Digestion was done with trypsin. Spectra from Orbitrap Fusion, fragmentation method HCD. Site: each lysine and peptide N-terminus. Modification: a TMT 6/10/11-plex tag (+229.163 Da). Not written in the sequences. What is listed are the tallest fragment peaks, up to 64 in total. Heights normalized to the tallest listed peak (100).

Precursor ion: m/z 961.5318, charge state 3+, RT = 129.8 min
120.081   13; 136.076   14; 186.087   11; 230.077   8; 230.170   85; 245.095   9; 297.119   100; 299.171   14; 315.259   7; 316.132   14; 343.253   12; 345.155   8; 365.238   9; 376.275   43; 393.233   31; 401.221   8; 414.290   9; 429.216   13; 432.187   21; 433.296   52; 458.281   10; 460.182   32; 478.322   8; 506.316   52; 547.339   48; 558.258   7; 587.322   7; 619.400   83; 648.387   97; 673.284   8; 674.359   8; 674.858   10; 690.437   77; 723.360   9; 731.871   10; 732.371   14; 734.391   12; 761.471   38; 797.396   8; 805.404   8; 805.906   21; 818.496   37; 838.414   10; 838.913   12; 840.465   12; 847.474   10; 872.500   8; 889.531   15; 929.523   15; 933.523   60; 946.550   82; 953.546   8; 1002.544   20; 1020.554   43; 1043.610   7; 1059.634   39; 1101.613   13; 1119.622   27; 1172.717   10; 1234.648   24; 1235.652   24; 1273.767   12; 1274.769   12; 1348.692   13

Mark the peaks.
648.387: y4
230.170: intact tag
619.400: b3
946.550: y7
690.437: b4
933.523: b6
433.296: y2
506.316: b2
547.339: y3
376.275: y1
1020.554: b7
1059.634: y8
761.471: y5
818.496: b5
393.233: b1
1119.622: b8
1235.652: b9 13C
1234.648: b9
1002.544: b7-H2O
929.523: y7-NH3
889.531: y6
136.076: immonium Y
299.171: internal IGQ
120.081: immonium F
1348.692: b10
1101.613: b8-H2O
1274.769: y10 13C
1273.767: y10
186.087: internal GQ
1172.717: y9
365.238: a1
872.500: y6-NH3
478.322: a2
230.077: internal DN

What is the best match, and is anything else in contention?
1) YILAQDSVDNNFTIIGQLTNGK - probable, 90%

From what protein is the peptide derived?
Apolipophorins (apolpp, Q9V496), residues 2812 to 2833.

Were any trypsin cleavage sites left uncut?
It has none.

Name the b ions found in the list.
b1, b2, b3, b4, b5, b6, b7, b8, b9 and b10.

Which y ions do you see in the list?
y1, y2, y3, y4, y5, y6, y7, y8, y9 and y10.